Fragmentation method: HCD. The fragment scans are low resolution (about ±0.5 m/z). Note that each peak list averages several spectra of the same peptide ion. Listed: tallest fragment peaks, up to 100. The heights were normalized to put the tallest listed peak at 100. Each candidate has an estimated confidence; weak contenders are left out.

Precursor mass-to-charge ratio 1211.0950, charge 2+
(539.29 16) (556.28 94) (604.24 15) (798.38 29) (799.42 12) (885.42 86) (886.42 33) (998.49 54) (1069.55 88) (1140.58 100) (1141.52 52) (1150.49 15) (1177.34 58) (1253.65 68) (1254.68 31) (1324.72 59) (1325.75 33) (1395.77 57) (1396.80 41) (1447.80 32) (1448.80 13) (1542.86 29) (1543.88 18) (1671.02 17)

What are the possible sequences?
SATNM[Oxidation]TEQFAALAALSQNPGQVR (almost certain, 99%)

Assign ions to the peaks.
1140.58 (y11), 556.28 (y5), 1069.55 (y10), 885.42 (y8), 1253.65 (y12), 1324.72 (y13), 1395.77 (y14), 998.49 (y9), 1141.52 (y11 isotope), 1396.80 (y14 isotope), 886.42 (y8 isotope), 1325.75 (y13 isotope), 1254.68 (y12 isotope), 1542.86 (y15), 798.38 (y7), 1543.88 (y15 isotope), 1671.02 (y16), 539.29 (y5-NH3), 604.24 (b6-H2O), 1150.49 (b11-H2O), 799.42 (y7 isotope)

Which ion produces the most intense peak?
m/z 1140.58 represents y11, namely the last 11 residues (AALSQNPGQVR), charge 1+.

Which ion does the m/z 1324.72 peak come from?
The ion y13 accounts for m/z 1324.72: the last 13 residues (ALAALSQNPGQVR), charge 1+.